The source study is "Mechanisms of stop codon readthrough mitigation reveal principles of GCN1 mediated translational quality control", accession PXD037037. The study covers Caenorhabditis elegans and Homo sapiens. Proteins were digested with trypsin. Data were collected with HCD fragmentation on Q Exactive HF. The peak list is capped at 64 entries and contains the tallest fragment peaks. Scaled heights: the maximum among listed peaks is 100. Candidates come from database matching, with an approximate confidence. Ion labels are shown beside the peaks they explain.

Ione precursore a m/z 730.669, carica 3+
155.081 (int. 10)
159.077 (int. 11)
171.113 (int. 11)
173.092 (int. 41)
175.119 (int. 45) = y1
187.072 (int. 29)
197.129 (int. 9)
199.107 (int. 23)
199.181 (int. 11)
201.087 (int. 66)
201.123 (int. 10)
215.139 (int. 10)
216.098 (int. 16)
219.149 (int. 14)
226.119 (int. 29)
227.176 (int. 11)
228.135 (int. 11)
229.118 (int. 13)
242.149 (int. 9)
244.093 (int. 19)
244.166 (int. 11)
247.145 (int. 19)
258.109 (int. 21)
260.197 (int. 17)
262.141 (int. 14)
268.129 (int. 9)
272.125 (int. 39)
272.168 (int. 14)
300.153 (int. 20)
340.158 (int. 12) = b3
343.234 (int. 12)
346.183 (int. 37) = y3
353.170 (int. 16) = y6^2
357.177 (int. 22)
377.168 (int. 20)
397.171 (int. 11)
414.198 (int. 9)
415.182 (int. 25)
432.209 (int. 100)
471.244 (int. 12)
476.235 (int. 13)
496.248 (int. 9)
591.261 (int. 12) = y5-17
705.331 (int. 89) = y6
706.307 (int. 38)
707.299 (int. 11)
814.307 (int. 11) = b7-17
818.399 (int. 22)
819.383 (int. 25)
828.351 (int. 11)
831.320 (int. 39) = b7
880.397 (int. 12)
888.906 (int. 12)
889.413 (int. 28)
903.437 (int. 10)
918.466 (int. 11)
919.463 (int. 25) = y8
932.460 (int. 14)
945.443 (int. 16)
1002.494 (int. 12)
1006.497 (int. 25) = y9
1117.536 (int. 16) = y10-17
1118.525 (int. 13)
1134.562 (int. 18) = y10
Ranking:
- TTHFDDNPQQSTLPFDGNR: 0.99
Molecular formula: C93H136N28O34
Theoretical neutral mass: 2188.9774 Da
Explained intensity: 26%
From protein: SCP domain-containing protein (C04C11.1, Q17625)
Species: Caenorhabditis elegans
Order not shown by the fragments: T1-H3, F4-N7, P8-Q9, T12-L13, P14-D16, G17-N18